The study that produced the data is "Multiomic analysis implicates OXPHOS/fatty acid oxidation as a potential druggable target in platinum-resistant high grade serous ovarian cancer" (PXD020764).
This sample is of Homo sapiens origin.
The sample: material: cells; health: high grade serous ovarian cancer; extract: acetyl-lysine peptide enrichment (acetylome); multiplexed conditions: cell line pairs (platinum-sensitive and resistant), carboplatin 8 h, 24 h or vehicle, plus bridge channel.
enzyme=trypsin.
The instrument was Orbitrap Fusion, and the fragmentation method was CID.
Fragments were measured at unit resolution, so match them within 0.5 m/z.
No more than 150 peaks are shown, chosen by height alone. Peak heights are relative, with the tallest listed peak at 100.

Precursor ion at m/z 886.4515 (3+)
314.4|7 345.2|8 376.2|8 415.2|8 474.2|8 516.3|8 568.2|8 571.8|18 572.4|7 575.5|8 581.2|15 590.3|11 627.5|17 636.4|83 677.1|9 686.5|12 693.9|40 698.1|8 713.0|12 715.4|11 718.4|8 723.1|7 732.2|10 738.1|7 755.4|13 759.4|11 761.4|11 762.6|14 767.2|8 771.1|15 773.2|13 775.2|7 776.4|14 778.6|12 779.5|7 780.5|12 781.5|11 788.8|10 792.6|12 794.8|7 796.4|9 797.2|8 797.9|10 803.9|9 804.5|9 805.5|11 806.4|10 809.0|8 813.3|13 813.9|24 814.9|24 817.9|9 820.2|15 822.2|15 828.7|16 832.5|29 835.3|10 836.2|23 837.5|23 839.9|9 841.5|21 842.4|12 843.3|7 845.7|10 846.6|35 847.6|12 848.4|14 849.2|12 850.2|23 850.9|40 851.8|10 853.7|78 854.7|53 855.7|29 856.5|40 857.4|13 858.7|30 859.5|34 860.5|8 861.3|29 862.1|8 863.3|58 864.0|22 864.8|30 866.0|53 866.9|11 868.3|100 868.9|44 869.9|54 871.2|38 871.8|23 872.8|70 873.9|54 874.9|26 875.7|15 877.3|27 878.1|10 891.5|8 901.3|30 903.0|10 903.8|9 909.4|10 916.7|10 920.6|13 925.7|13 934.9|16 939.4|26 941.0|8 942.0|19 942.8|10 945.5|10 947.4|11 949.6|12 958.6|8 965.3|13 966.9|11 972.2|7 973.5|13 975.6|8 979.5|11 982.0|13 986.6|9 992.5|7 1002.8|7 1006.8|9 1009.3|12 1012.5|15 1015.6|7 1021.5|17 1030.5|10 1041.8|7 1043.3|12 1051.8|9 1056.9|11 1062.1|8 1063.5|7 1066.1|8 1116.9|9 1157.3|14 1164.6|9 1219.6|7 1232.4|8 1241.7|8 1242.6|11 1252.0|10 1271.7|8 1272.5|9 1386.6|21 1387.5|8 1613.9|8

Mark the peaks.
345.2 is y2 +K[+42.0106]R, 986.6 is y9, 571.8 is y10++ +R, 636.4 is y11++ +E, 858.7 is y15++, 516.3 is b3 +[+229.1629]-TGQ, 901.3 is b13++, 1157.3 is b19++, 761.4 is b5-NH3, 992.5 is b16-H2O++, 693.9 is y12++ or b10++, 1386.6 is b10 or y12

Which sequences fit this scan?
[+229.1629]-TGQVYYNTDDEREGGSVLVK[+42.0106]R 95%

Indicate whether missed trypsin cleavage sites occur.
Count: 1. Location: after R12.

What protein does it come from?
Grainyhead-like protein 2 homolog (GRHL2, Q6ISB3), residues 493 to 513.

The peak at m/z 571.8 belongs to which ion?
The ion observed at m/z 571.8 is y10++. It represents the last 10 residues (REGGSVLVKR), charge 2+.

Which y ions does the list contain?
y2, y9, y10, y11 and y15.